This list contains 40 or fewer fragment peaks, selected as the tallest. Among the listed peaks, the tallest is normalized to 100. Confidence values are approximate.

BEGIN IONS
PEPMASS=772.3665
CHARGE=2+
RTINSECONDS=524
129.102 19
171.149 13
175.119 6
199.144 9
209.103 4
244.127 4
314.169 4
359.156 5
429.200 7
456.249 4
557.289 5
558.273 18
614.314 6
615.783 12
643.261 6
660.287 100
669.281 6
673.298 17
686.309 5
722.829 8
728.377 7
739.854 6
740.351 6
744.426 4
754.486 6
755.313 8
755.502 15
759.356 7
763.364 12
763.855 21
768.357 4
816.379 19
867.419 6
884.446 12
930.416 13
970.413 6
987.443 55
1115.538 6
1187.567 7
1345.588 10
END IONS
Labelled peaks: 175.12 = y1 | 660.29 = y6 | 759.36 = y7 | 816.38 = y8 | 930.42 = y9 | 987.44 = y10 | 1115.54 = y11 | 558.27 = y11²⁺ | 615.78 = y12²⁺ | 1345.59 = y13 | 673.30 = y13²⁺ | 722.83 = y14²⁺ | 199.14 = b2 | 314.17 = b3 | 429.20 = b4 | 557.29 = b5 | 614.31 = b6 | 884.45 = b9 | 643.26 = y6-NH3 | 970.41 = y10-NH3 | 768.36 = b8-NH3 | 867.42 = b9-NH3 | 171.15 = a2 | 763.36 = prec-H2O²⁺ | 763.86 = prec-NH3²⁺ | 244.13 = internal-DK | 359.16 = internal-DDK
Likeliest peptide: VVDDKGNGVPCNNGR
Assignment confidence: confident
Could also be: n/a
Formula: C61H102N22O23S | Calculated monoisotopic mass: 1542.7209 Da | Precursor mass error: -1.6 ppm | Intensity explained: 80% | Organism: Akkermansia muciniphila | Observed mass: 1542.718 Da | Order taken from the database: P10-G14

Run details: The origin of the sample is Akkermansia muciniphila ATCC BAA-835. Peptides were produced with trypsin as the protease. Spectra were recorded on Orbitrap Exploris 480 using HCD fragmentation.